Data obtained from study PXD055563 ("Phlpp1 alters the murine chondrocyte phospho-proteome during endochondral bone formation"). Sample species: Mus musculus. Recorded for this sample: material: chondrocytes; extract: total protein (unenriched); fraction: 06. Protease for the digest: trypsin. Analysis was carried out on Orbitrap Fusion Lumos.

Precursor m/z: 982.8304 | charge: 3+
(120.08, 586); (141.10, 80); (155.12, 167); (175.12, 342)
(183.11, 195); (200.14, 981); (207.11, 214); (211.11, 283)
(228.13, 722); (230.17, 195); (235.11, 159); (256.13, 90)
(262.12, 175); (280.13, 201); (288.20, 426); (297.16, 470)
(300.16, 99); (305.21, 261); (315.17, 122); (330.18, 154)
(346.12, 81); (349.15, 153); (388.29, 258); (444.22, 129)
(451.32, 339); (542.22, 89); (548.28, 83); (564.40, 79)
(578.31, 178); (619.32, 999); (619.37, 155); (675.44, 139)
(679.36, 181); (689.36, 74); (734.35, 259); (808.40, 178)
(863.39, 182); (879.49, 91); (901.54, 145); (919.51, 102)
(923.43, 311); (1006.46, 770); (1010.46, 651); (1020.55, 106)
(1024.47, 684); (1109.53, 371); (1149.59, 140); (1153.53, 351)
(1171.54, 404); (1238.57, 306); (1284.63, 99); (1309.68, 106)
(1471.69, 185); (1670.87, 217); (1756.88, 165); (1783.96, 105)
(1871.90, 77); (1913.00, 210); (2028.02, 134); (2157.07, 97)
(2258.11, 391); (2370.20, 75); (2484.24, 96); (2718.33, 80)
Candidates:
1. NLSFNITEDELK[TMTpro]EVFEDAMEIR | 99%
Error: +1.4 ppm
Explained intensity: 58%
Backbone bonds with an ion: 17 of 21
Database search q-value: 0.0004
From protein: Nucleolin (Ncl, P09405)
Residues: 401-422
Organism: Mus musculus
Precursor neutral mass: 2945.469 Da
Peak assignments:
(120.08, 586) [immonium F]; (141.10, 80) [?]; (155.12, 167) [?]; (175.12, 342) [y1]
(183.11, 195) [?]; (200.14, 981) [a2]; (207.11, 214) [int(SF-28)]; (211.11, 283) [b2-17]
(228.13, 722) [b2]; (230.17, 195) [?]; (235.11, 159) [int(SF)]; (256.13, 90) [?]
(262.12, 175) [int(FN)]; (280.13, 201) [?]; (288.20, 426) [y2]; (297.16, 470) [b3-18]
(300.16, 99) [?]; (305.21, 261) [whole tag]; (315.17, 122) [b3]; (330.18, 154) [?]
(346.12, 81) [int(TED)]; (349.15, 153) [int(SFN)]; (388.29, 258) [?]; (444.22, 129) [b4-18]
(451.32, 339) [?]; (542.22, 89) [?]; (548.28, 83) [y4]; (564.40, 79) [?]
(578.31, 178) [?]; (619.32, 999) [y5]; (619.37, 155) [?]; (675.44, 139) [int(ELK[TMTpro])]
(679.36, 181) [?]; (689.36, 74) [b6]; (734.35, 259) [y6]; (808.40, 178) [?]
(863.39, 182) [y7]; (879.49, 91) [?]; (901.54, 145) [?]; (919.51, 102) [?]
(923.43, 311) [?]; (1006.46, 770) [?]; (1010.46, 651) [y8]; (1020.55, 106) [?]
(1024.47, 684) [?]; (1109.53, 371) [y9]; (1149.59, 140) [?]; (1153.53, 351) [?]
(1171.54, 404) [?]; (1238.57, 306) [y10]; (1284.63, 99) [?]; (1309.68, 106) [?]
(1471.69, 185) [?]; (1670.87, 217) [y11]; (1756.88, 165) [?]; (1783.96, 105) [y12]
(1871.90, 77) [?]; (1913.00, 210) [y13]; (2028.02, 134) [y14]; (2157.07, 97) [y15]
(2258.11, 391) [y16]; (2370.20, 75) [?]; (2484.24, 96) [?]; (2718.33, 80) [?]